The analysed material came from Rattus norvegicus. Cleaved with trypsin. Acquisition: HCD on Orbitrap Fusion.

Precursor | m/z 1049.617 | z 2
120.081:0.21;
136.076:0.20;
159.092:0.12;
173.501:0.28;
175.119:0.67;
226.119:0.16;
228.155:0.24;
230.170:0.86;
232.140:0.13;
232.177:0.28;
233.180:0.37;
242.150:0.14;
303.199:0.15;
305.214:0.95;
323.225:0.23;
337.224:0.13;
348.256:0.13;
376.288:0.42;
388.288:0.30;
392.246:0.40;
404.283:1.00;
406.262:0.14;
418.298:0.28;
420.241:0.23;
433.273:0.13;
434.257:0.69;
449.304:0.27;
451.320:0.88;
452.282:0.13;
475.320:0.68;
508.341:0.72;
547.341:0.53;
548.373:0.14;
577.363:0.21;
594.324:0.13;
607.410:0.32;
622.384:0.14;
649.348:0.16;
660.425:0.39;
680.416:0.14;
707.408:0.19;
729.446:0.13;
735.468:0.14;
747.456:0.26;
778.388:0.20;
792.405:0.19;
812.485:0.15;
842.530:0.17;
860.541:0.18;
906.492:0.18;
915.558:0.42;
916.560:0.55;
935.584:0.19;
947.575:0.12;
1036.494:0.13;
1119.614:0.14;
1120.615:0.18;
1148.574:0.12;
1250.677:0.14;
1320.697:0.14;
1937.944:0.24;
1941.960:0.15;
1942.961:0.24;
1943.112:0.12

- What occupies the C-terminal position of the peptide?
  Lysine (K).

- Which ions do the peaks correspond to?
  305.214 (intact tag); 406.262 (a1); 434.257 (b1); 451.320 (y1); 508.341 (y2); 547.341 (b2); 607.410 (y3); 660.425 (b3); 729.446 (b4-H2O); 735.468 (y4); 747.456 (b4); 842.530 (b5-H2O); 860.541 (b5); 935.584 (y6); 947.575 (b6); 1250.677 (b9)

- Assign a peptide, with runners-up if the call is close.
  [TMTpro]-ELLSISSESLQVGK[TMTpro]
Chance of being right: 0.99
Probably co-isolated: [TMTpro]-SQEEAEGILQQYIER [z=2] - 175.119 (y1); 649.348 (b3); 778.388 (b4); 1119.614 (y9); 1148.574 (b8)